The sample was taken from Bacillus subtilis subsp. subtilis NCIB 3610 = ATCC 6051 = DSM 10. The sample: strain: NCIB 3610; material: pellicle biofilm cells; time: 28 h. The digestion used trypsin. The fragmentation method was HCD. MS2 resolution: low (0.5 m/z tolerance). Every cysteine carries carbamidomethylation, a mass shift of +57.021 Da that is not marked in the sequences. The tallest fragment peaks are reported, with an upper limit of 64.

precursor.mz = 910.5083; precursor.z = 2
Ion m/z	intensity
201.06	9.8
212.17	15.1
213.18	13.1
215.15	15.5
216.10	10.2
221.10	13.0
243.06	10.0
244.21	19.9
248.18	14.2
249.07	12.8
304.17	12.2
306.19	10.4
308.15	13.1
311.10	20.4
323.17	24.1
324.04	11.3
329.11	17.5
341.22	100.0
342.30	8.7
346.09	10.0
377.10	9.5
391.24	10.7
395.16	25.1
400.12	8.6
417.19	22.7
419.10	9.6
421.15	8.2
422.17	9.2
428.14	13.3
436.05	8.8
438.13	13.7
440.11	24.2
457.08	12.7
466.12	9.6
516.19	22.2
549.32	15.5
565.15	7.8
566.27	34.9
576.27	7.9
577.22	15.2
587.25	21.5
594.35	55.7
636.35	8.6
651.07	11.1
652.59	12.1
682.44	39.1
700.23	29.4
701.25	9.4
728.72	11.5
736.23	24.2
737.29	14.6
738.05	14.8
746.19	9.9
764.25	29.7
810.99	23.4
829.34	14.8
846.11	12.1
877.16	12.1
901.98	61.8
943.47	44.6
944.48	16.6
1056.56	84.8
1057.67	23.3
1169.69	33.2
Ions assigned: 304.17 -> y2, 417.19 -> y3, 516.19 -> y4, 587.25 -> y5, 700.23 -> y6, 829.34 -> y7, 943.47 -> y8, 1056.56 -> y9, 1169.69 -> y10, 682.44 -> y12²⁺, 810.99 -> y14²⁺, 329.11 -> b3, 457.08 -> b4, 594.35 -> b5, 651.07 -> b6, 764.25 -> b7, 400.12 -> y3-NH3, 311.10 -> b3-H2O, 440.11 -> b4-NH3, 576.27 -> b5-H2O, 577.22 -> b5-NH3, 566.27 -> a5, 746.19 -> b7-H2O or y13²⁺, 701.25 -> y6 iso1, 944.48 -> y8 iso1, 1057.67 -> y9 iso1
Possible peptides:
* KAEQHGIINELAVLER (99%)
Modifications: none | Molecular formula: C79H134N24O25 | Calculated mass: 1818.9952 Da | Cleavages seen: 13 of 15 | Protein: Uncharacterized protein YfhH (yfhH, O31576) | Residues whose order the peaks leave open: K1-A2, E15-R16